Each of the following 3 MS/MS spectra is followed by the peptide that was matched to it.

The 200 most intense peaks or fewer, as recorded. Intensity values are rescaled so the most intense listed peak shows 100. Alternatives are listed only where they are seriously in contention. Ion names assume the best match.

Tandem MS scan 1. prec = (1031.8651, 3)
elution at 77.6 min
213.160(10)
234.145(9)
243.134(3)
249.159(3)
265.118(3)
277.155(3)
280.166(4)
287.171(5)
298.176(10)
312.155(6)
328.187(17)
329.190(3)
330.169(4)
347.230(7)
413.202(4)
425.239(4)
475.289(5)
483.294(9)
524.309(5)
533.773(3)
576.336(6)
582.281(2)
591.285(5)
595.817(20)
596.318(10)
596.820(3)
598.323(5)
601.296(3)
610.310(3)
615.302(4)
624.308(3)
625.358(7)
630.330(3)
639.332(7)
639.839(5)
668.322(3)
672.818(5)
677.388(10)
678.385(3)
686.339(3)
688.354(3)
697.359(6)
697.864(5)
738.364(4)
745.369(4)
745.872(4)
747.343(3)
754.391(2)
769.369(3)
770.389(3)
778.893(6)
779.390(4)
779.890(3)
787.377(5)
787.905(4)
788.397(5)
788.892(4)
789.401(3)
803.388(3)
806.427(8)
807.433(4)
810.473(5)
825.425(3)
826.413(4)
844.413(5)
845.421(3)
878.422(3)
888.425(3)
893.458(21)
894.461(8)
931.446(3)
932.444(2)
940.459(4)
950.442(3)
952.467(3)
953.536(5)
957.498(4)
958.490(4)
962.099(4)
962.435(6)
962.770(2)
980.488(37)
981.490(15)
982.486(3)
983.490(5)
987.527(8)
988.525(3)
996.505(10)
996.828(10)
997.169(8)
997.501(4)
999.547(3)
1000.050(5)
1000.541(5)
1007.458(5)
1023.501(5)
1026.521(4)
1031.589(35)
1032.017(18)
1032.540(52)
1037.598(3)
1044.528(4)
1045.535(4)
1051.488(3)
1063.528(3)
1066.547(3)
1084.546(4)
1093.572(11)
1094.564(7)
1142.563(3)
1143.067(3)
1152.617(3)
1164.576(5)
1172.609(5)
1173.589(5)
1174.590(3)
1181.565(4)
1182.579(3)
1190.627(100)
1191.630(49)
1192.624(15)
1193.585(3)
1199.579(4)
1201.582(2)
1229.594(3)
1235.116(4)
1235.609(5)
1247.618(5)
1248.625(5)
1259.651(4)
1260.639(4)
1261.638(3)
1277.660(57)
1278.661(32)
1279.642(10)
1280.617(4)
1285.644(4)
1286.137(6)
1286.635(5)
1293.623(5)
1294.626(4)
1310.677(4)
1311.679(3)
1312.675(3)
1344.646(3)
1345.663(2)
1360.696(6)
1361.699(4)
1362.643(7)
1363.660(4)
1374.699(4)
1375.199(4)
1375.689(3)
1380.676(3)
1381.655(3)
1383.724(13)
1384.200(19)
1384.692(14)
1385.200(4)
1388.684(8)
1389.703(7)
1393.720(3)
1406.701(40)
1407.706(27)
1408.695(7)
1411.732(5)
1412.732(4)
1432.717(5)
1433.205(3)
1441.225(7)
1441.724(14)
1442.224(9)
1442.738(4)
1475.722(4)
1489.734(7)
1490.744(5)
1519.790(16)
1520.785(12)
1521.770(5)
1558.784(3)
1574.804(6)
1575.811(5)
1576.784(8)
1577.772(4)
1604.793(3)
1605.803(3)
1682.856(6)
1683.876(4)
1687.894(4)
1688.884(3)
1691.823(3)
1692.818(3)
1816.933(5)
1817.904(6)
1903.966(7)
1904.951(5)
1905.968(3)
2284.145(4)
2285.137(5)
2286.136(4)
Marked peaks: 234.145 -> y2+ +SK, 347.230 -> y3+ +L, 475.289 -> y4+ +Q, 576.336 -> y5+ +T, 677.388 -> y6+ +T, 806.427 -> y7+ +E, 893.458 -> y8+ +S, 980.488 -> y9+ +S, 1093.572 -> y10+ +L, 1190.627 -> y11+ +P, 595.817 -> y11++, 1277.660 -> y12+ +S, 639.332 -> y12++, 1406.701 -> y13+ +E, 1519.790 -> y14+ +L, 1682.856 -> y15+ +Y, 2284.145 -> y21+, 1142.563 -> y21++, 1235.116 -> y23++ +GK, 1285.644 -> y24++ +T, 1383.724 -> y26++ +PV, 1441.225 -> y27++ +D, 213.160 -> b2+ +VI, 328.187 -> b3+ +D, 425.239 -> b4+ +P, 524.309 -> b5+ +V, 625.358 -> b6+ +T, 810.473 -> b8+ +GK, 1152.617 -> b11+ +PC[+71.0371]A, 1310.677 -> b13+ +GT, 1411.732 -> b14+ +T, 1574.804 -> b15+ +Y, 787.905 -> b15++, 1687.894 -> b16+ +L, 1816.933 -> b17+ +E, 1903.966 -> b18+ +S, 952.467 -> b18++, 1172.609 -> y11-H2O+, 1173.589 -> y11-NH3+, 1259.651 -> y12-H2O+, 1260.639 -> y12-NH3+, 630.330 -> y12-H2O++, 1388.684 -> y13-H2O+, 1374.699 -> y26-H2O++, 1432.717 -> y27-NH3++, 1393.720 -> b14-H2O+, 697.359 -> b14-H2O++, 778.893 -> b15-H2O++, 243.134 -> int LE, 249.159 -> int YL-CO, 265.118 -> int TY, 277.155 -> int YL, 280.166 -> int PVT-H2O, 287.171 -> int TGK, 298.176 -> int PVT, 312.155 -> int DPV, 330.169 -> int LES, 413.202 -> int DPVT, 483.294 -> int PVTGK, 615.302 -> int PLSSET, 329.190 -> b3+ isotope, 596.318 -> y11++ isotope, 596.820 -> y11++ 2nd isotope, 639.839 -> y12++ isotope, 678.385 -> y6+ isotope, 697.864 -> b14-H2O++ isotope, 779.390 -> b15-H2O++ isotope, 779.890 -> b15-H2O++ 2nd isotope, 807.433 -> y7+ isotope, 894.461 -> y8+ isotope, 981.490 -> y9+ isotope, 982.486 -> y9+ 2nd isotope, 1143.067 -> y21++ isotope, 1174.590 -> y11-NH3+ isotope, 1191.630 -> y11+ isotope, 1192.624 -> y11+ 2nd isotope, 1235.609 -> y23++ isotope, 1261.638 -> y12-NH3+ isotope, 1278.661 -> y12+ isotope, 1286.137 -> y24++ isotope, 1286.635 -> y24++ 2nd isotope, 1311.679 -> b13+ isotope, 1312.675 -> b13+ 2nd isotope, 1375.199 -> y26-H2O++ isotope, 1375.689 -> y26-H2O++ 2nd isotope, 1407.706 -> y13+ isotope, 1412.732 -> b14+ isotope, 1441.724 -> y27++ isotope, 1442.224 -> y27++ 2nd isotope, 1442.738 -> y27++ 3rd isotope, 1520.785 -> y14+ isotope, 1575.811 -> b15+ isotope, 1688.884 -> b16+ isotope, 2285.137 -> y21+ isotope, 2286.136 -> y21+ 2nd isotope
Peptide matches:
* VIDPVTGKPC[+71.0371]AGTTYLESPLSSETTQLSK, almost certain, 99%
Monoisotopic mass: 3092.5587 Da
Mass error: +4.8 ppm
Cleavages seen: 22 of 28
From protein: Small ribosomal subunit protein uS17m (MRPS17, Q9Y2R5)
Residues: 91-119
Species: Homo sapiens

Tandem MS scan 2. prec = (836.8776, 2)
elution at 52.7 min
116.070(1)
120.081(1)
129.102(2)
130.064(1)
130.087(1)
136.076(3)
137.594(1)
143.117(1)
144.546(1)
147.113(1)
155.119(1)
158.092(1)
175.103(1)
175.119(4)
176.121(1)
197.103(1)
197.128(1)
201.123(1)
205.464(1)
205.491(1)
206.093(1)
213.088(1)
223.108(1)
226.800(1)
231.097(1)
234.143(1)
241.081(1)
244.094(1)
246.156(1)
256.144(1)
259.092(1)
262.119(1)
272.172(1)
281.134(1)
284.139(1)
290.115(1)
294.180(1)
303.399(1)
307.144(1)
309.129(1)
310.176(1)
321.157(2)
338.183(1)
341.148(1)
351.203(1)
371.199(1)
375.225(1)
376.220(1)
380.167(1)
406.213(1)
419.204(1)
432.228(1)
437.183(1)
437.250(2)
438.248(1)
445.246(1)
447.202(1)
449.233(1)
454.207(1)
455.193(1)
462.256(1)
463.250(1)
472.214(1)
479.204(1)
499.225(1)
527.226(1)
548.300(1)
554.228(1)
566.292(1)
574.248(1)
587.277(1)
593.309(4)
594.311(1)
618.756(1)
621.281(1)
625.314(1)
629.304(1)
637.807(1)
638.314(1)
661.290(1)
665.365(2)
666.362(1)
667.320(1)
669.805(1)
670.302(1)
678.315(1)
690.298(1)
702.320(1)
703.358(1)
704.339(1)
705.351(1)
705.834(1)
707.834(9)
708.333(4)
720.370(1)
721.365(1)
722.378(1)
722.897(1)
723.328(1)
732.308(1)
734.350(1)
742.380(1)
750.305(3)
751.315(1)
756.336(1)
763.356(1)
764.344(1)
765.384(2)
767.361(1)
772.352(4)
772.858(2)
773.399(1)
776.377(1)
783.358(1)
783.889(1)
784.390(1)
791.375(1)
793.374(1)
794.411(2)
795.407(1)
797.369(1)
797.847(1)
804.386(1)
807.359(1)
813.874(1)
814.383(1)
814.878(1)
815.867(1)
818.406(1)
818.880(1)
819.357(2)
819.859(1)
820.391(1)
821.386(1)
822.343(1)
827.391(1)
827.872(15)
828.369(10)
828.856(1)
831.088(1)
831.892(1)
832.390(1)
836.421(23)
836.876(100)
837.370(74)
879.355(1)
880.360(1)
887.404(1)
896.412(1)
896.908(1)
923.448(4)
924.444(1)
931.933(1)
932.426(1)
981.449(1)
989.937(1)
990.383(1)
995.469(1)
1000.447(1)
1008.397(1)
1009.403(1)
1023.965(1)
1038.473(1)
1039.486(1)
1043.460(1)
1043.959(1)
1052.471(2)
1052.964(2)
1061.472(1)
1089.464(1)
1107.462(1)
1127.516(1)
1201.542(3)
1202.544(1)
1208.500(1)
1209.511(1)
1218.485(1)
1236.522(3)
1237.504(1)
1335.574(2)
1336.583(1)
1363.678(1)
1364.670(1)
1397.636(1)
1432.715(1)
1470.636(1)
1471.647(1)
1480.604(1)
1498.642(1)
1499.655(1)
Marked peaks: 175.119 -> y1+ +R, 338.183 -> y2+ +Y, 437.250 -> y3+ +V, 566.292 -> y4+ +E, 665.365 -> y5+ +V, 794.411 -> y6+ +E, 923.448 -> y7+ +E, 1038.473 -> y8+ +D, 1201.542 -> y9+ +Y, 707.834 -> y11++ +GR, 772.352 -> y12++ +E, 259.092 -> b2+ +EE, 472.214 -> b4+ +GR, 750.305 -> b6+ +YD, 879.355 -> b7+ +E, 1008.397 -> b8+ +E, 1107.462 -> b9+ +V, 554.228 -> b9++, 1236.522 -> b10+ +E, 618.756 -> b10++, 1335.574 -> b11+ +V, 1498.642 -> b12+ +Y, 158.092 -> y1-NH3+, 321.157 -> y2-NH3+, 1397.636 -> y11-NH3+, 763.356 -> y12-H2O++, 241.081 -> b2-H2O+, 454.207 -> b4-H2O+, 455.193 -> b4-NH3+, 732.308 -> b6-H2O+, 990.383 -> b8-H2O+, 1089.464 -> b9-H2O+, 1218.485 -> b10-H2O+, 1480.604 -> b12-H2O+, 231.097 -> a2+, 1470.636 -> a12+, 827.872 -> p-H2O++, 836.876 -> p++, 136.076 -> immonium Y, 176.121 -> y1+ isotope, 708.333 -> y11++ isotope, 751.315 -> b6+ isotope, 772.858 -> y12++ isotope, 795.407 -> y6+ isotope, 828.369 -> p-H2O++ isotope, 880.360 -> b7+ isotope, 924.444 -> y7+ isotope, 1009.403 -> b8+ isotope, 1039.486 -> y8+ isotope, 1202.544 -> y9+ isotope, 1336.583 -> b11+ isotope, 1471.647 -> a12+ isotope, 1499.655 -> b12+ isotope
Peptide matches:
* EEGRYDEEVEVYR, almost certain, 99%
Monoisotopic mass: 1671.7376 Da
Mass error: +1.8 ppm
Cleavages seen: 11 of 12
From protein: Transmembrane protein 201 (TMEM201, Q5SNT2)
Residues: 142-154
Species: Homo sapiens

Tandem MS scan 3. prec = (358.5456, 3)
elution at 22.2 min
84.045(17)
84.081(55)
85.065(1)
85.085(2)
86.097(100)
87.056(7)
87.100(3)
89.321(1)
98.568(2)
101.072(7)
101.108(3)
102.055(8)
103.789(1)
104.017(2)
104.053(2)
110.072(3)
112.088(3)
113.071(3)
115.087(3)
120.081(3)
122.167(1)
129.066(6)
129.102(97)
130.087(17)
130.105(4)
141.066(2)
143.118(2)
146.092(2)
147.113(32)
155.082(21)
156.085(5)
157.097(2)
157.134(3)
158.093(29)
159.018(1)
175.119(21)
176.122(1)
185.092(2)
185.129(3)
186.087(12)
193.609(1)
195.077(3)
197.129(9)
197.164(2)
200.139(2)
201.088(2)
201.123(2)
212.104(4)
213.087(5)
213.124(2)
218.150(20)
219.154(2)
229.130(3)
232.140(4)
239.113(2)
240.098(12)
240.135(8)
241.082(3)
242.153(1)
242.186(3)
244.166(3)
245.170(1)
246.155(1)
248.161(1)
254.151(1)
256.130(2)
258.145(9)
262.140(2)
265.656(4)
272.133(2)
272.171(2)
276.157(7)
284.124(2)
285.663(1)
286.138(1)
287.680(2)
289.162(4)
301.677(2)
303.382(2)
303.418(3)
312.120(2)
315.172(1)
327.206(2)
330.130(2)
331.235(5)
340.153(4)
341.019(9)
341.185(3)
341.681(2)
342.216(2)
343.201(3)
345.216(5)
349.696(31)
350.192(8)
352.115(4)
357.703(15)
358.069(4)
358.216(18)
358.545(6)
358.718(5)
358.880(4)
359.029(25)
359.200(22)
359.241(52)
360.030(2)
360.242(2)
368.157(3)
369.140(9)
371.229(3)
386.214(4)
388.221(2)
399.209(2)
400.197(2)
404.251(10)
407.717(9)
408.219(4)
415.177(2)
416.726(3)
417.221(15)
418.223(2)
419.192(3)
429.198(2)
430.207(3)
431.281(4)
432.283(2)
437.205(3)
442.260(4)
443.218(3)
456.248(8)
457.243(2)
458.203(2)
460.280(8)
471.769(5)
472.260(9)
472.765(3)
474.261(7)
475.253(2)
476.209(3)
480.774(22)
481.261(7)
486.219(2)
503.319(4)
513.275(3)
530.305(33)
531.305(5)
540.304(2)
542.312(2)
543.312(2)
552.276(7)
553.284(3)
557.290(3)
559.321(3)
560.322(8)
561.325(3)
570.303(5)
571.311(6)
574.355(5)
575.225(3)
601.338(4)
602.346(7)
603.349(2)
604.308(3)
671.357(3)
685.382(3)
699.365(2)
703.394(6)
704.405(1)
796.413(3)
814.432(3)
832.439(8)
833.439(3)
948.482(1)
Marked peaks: 147.113 -> y1+ +K, 276.157 -> y2+ +E, 404.251 -> y3+ +K, 503.319 -> y4+ +V, 574.355 -> y5+ +A, 287.680 -> y5++, 703.394 -> y6+ +E, 832.439 -> y7+ +E, 416.726 -> y7++, 480.774 -> y8++ +K, 242.186 -> b2+ +IK, 371.229 -> b3+ +E, 571.311 -> b5+ +EA, 129.102 -> y1-H2O+, 130.087 -> y1-NH3+, 258.145 -> y2-H2O+, 685.382 -> y6-H2O+, 343.201 -> y6-H2O++, 814.432 -> y7-H2O+, 407.717 -> y7-H2O++, 471.769 -> y8-H2O++, 472.260 -> y8-NH3++, 543.312 -> a5+, 358.545 -> p+++, 312.120 -> int EEA-H2O, 330.130 -> int EEA, 429.198 -> int EEAV, 84.045 -> immonium E-H2O, 84.081 -> immonium K-NH3, 86.097 -> immonium L/I, 101.108 -> immonium K, 102.055 -> immonium E, 85.085 -> immonium K-NH3 isotope, 87.100 -> immonium L/I isotope, 130.105 -> y1-H2O+ isotope, 358.880 -> p+++ isotope, 408.219 -> y7-H2O++ isotope, 472.765 -> y8-NH3++ isotope, 833.439 -> y7+ isotope
Peptide matches:
* IKEEAVKEK, almost certain, 99%
Monoisotopic mass: 1072.6128 Da
Mass error: +2.0 ppm
Cleavages seen: 8 of 8
From protein: Ribosomal L1 domain-containing protein 1 (RSL1D1, O76021)
Residues: 434-442
Species: Homo sapiens

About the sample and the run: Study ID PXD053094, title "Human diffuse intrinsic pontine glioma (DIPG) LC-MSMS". Source species: Homo sapiens. The study examines how H3.3K27M oncohistones drive CREB5/ID1 expression to sustain stem-like states in diffuse intrinsic pontine glioma cells, and how CREB5 cooperates with BRG1. Flag-tag immunoprecipitation coupled with mass spectrometry was used to identify interaction partners of a Flag-tagged bait, compared with an empty-vector control. Recorded for this sample: material: anti-Flag immunoprecipitate from whole-cell lysate; extract: Flag affinity pull-down, SDS-PAGE gel bands. The protein sample was treated with trypsin for digestion. MS instrument: Q Exactive HF | fragmentation: HCD.